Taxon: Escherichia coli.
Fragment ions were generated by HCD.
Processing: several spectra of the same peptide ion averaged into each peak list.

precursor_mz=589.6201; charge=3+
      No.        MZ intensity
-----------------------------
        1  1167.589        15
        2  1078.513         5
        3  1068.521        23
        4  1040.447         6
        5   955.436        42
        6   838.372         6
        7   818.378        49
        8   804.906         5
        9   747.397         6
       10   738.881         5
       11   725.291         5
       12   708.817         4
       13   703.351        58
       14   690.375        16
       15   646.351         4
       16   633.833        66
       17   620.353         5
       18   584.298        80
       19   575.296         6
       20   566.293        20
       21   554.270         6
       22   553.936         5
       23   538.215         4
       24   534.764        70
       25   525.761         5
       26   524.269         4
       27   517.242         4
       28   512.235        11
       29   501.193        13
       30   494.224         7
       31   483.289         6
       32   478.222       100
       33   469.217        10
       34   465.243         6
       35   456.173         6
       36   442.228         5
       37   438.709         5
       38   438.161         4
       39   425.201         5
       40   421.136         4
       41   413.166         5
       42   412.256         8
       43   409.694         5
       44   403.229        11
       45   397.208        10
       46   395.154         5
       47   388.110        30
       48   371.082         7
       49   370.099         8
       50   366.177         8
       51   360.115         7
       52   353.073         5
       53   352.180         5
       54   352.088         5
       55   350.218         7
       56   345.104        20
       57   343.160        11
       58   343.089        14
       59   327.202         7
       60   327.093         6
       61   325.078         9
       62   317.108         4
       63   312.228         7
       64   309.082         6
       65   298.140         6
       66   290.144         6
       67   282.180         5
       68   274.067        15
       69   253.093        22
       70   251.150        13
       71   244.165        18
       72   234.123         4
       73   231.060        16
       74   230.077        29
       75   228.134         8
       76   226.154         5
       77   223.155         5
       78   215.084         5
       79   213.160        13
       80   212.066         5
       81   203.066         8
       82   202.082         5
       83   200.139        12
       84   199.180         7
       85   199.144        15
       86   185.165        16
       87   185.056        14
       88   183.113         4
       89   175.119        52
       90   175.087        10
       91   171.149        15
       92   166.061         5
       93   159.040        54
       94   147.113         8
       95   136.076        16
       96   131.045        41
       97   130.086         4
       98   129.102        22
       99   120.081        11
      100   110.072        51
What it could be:
- (carb)-DDNLVVLHDHYLDR - 0.99
Mods: carbamylation on the N-terminus; Chemical formula: C76H115N23O26; Matched intensity: 75%; Protein's organism: Escherichia coli; Stretches of unproven order: none
Assignments:
175.119  y1
290.144  y2
403.229  y3
566.293  y4
703.351  y5
352.180  y5(2+)
818.378  y6
409.694  y6(2+)
955.436  y7
478.222  y7(2+)
1068.521  y8
534.764  y8(2+)
1167.589  y9
584.298  y9(2+)
633.833  y10(2+)
690.375  y11(2+)
747.397  y12(2+)
804.906  y13(2+)
159.040  b1
274.067  b2
388.110  b3
501.193  b4
469.217  y7-H2O(2+)
525.761  y8-H2O(2+)
575.296  y9-H2O(2+)
738.881  y12-NH3(2+)
370.099  b3-H2O
371.082  b3-NH3
131.045  a1
360.115  a3
171.149  internal VV-CO
185.165  internal LV-CO
199.144  internal VV
200.139  internal NL-CO
202.082  internal DN-CO
213.160  internal LV
223.155  internal LH-CO
228.134  internal NL
230.077  internal DN
251.150  internal LH
253.093  internal HD
312.228  internal LVV
327.202  internal NLV
343.160  internal DNL
350.218  internal VLH
366.177  internal LHD
442.228  internal DNLV
465.243  internal VLHD
110.072  immonium H
136.076  immonium Y